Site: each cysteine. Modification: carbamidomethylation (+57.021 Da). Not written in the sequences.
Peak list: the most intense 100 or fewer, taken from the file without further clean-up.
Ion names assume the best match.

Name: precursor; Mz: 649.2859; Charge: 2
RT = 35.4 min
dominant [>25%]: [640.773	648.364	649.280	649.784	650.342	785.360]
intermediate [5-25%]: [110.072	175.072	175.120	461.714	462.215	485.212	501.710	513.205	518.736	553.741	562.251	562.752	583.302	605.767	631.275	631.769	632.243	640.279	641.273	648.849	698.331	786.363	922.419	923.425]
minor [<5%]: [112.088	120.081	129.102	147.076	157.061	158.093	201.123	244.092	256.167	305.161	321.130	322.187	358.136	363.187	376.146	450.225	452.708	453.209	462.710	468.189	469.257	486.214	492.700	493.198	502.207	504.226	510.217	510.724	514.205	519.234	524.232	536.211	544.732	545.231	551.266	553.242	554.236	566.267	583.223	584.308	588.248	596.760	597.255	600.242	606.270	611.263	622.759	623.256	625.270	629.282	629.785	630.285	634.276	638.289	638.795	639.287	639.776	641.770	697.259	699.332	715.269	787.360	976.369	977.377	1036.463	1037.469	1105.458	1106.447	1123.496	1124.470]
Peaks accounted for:
- 175.120: y1
- 322.187: y2
- 469.257: y3
- 583.302: y4
- 698.331: y5
- 785.360: y6
- 922.419: y7
- 461.714: y7 2+
- 1036.463: y8
- 518.736: y8 2+
- 1123.496: y9
- 562.251: y9 2+
- 605.767: y10 2+
- 175.072: b2
- 376.146: b4
- 513.205: b5
- 600.242: b6
- 715.269: b7
- 358.136: b7 2+
- 158.093: y1-NH3
- 305.161: y2-NH3
- 452.708: y7-H2O 2+
- 510.217: y8-NH3 2+
- 553.242: y9-H2O 2+
- 553.741: y9-NH3 2+
- 596.760: y10-H2O 2+
- 597.255: y10-NH3 2+
- 157.061: b2-H2O
- 244.092: b3-H2O
- 697.259: b7-H2O
- 147.076: a2
- 485.212: a5
- 640.279: precursor-H2O 2+
- 640.773: precursor-NH3 2+
- 649.280: precursor 2+
- 110.072: imm H
- 112.088: imm R-NH3
- 120.081: imm F
- 453.209: y7-H2O 2+ iso1
- 462.215: y7 2+ iso1
- 486.214: a5 iso1
- 514.205: b5 iso1
- 519.234: y8 2+ iso1
- 562.752: y9 2+ iso1
- 584.308: y4 iso1
- 606.270: y10 2+ iso1
- 641.273: precursor-NH3 2+ iso1
- 641.770: precursor-NH3 2+ iso2
- 649.784: precursor 2+ iso1
- 699.332: y5 iso1
- 786.363: y6 iso1
- 787.360: y6 iso2
- 923.425: y7 iso1
- 1037.469: y8 iso1
Best candidate: SSSNHSDNFFR
Match confidence: 0.99
Formula: C54H76N18O20; Calculated mass: 1296.5483 Da; Precursor error: +6.9 ppm; Bonds covered: 10 of 10; Protein: Phosphatidylinositol-3,5-bisphosphate 3-phosphatase MTMR14 (MTMR14, Q8NCE2); Protein positions: 516-526

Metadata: This sample is of Homo sapiens origin. The peptide ions were fragmented by HCD.